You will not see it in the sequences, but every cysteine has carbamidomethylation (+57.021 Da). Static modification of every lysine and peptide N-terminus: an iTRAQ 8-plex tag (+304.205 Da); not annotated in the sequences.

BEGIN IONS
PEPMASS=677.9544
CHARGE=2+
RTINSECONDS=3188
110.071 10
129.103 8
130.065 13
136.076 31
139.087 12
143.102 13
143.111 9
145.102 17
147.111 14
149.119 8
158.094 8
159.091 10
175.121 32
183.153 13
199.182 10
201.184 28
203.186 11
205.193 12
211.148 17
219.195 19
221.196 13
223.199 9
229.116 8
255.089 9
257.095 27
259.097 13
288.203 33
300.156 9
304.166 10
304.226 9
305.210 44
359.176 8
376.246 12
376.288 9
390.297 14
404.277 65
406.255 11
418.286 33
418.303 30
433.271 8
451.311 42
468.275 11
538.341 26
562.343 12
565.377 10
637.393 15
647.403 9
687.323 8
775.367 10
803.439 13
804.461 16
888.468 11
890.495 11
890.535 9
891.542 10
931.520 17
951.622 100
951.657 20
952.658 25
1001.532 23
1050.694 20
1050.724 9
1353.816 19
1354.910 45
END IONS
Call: VPLILNLIR
Certainty: 90%
Close rivals: none in contention
Theoretical neutral mass: 1353.9015 Da; Precursor mass error: -5.3 ppm; Intensity explained: 27%; Bond coverage: 3 of 8; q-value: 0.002; Source protein: Mediator of RNA polymerase II transcription subunit 1 (MED1, A0ABI8AGV5); Taxon: Felis catus
Peak assignments:
y1: 175.121
y2: 288.203
y8: 951.622
b1: 404.277
y1-NH3: 158.094
b7-NH3: 1050.694
a1: 376.288
prec: 1354.910

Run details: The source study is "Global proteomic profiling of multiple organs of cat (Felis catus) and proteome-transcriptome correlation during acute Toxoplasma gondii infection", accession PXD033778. The sample originates from Felis catus. Sample conditions: time: 7 days post-infection. Cleavage enzyme: trypsin. The instrument was TripleTOF 5600.